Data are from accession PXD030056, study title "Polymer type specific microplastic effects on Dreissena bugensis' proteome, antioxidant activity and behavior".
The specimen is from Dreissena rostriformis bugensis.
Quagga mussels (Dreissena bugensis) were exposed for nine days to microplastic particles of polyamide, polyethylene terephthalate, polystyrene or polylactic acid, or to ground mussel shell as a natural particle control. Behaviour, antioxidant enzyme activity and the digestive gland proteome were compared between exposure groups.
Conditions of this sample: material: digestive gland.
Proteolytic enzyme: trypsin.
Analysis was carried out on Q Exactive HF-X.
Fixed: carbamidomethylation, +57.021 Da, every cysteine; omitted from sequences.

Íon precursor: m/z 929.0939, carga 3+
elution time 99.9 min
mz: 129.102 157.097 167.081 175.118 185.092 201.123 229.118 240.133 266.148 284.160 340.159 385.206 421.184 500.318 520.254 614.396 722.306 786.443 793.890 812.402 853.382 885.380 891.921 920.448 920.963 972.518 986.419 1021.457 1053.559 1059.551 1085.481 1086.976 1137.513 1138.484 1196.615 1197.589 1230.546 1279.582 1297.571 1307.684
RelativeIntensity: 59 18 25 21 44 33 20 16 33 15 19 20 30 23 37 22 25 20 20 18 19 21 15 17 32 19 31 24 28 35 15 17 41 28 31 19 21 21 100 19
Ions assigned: y4 at 421.184, y5 at 520.254, y7 at 722.306, y8 at 885.380, y9 at 986.419, y10 at 1085.481, y12 at 1297.571, y16^2 at 891.921, y18^2 at 1021.457, y19^2 at 1086.976, y20^2 at 1137.513, y22^2 at 1230.546, b2 at 229.118, y1-H2O at 129.102, y12-H2O at 1279.582, a2 at 201.123, int(VG) at 157.097, int(PS-H2O) at 167.081, int(PS) at 185.092, int(PSV-H2O) at 266.148, int(PSV) at 284.160, int(PSVT) at 385.206
Match: IDPSVTMMQVEEKPDVTYSDVGGCK
Est. probability: 99%
Molecular formula: C117H189N29O43S3 | Explained intensity: 62% | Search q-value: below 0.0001 | Source protein: 26S protease regulatory subunit 7 (DPMN_124192, A0A9D4GS93) | Precursor neutral mass: 2784.260 Da | Residues whose order the peaks leave open: I1-D2, S4-V5, M8-Q9, V10-K13, P14-D15, S19-D20, G22-K25